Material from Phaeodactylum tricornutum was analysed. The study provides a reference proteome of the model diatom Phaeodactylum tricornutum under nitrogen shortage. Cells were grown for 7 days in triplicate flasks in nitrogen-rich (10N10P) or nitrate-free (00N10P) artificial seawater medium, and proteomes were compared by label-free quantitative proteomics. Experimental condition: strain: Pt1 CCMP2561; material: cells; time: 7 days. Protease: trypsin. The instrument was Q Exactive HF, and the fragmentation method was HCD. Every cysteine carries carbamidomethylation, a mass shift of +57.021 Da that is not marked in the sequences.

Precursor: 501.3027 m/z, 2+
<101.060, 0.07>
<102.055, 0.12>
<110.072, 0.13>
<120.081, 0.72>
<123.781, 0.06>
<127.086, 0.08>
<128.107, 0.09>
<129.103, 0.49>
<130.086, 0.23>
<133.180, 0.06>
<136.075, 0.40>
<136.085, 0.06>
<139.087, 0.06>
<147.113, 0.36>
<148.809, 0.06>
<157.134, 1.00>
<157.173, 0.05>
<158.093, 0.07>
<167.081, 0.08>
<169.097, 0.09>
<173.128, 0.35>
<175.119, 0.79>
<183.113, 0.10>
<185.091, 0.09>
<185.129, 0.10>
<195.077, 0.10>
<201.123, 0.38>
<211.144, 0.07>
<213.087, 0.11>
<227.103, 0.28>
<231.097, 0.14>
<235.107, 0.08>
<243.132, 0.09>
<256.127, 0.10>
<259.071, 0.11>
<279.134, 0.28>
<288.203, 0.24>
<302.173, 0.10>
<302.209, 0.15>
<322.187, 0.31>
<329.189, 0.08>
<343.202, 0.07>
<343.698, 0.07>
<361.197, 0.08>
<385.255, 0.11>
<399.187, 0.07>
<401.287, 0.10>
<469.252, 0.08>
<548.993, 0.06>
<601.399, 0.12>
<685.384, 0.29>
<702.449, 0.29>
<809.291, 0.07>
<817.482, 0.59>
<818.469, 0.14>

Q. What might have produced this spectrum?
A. ALDTTVLLR (confident)

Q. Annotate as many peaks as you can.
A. 157.13 a2+, 158.09 y1-NH3+, 175.12 y1+, 185.13 b2+, 288.20 y2+, 302.17 internal TTV, 401.29 y3+, 601.40 y5+, 702.45 y6+, 817.48 y7+